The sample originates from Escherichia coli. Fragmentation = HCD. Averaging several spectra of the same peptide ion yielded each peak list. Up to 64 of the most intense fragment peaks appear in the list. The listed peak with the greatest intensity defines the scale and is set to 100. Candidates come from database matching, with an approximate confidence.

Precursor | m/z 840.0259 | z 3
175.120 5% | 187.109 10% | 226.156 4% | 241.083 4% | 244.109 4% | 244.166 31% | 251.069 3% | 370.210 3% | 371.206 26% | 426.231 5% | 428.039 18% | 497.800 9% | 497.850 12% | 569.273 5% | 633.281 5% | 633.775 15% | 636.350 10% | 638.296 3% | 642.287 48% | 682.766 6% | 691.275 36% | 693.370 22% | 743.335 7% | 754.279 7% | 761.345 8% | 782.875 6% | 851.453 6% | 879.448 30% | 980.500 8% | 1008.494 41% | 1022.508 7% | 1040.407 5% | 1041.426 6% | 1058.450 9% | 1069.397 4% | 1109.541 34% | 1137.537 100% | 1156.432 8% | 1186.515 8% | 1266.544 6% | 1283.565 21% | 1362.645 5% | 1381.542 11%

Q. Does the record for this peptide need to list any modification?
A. Yes. Mods: phosphorylation on S22.

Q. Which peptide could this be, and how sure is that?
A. DVRPPAGWEEPGASNNSGDNGS(ph)PK
Certainty: secure

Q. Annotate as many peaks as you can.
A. 1137.537 is b10, 642.287 is y14-H3PO4 2+, 1008.494 is b9, 691.275 is y14 2+, 1109.541 is a10, 244.166 is y2, 879.448 is b8, 371.206 is b3, 693.370 is b7, 1283.565 is y14-H3PO4, 1381.542 is y14, 187.109 is a2, 636.350 is b6, 1058.450 is y11-H3PO4, 1156.432 is y11, 980.500 is a9, 754.279 is y7, 743.335 is y8-H3PO4, 682.766 is y14-NH3 2+, 851.453 is a8, 1362.645 is b13, 569.273 is b10 2+, 226.156 is y2-H2O, 1069.397 is y10, 244.109 is internal GW, 370.210 is y4-H3PO4, 638.296 is internal PPAGWE

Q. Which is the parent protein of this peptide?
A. ATP-dependent zinc metalloprotease FtsH (ftsH, P0AAI3), residues 597 to 620.

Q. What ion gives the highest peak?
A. It is b10 at m/z 1137.537: the first 10 residues (DVRPPAGWEE), charge 1+.

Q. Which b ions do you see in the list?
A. b3, b6, b7, b8, b9, b10 and b13.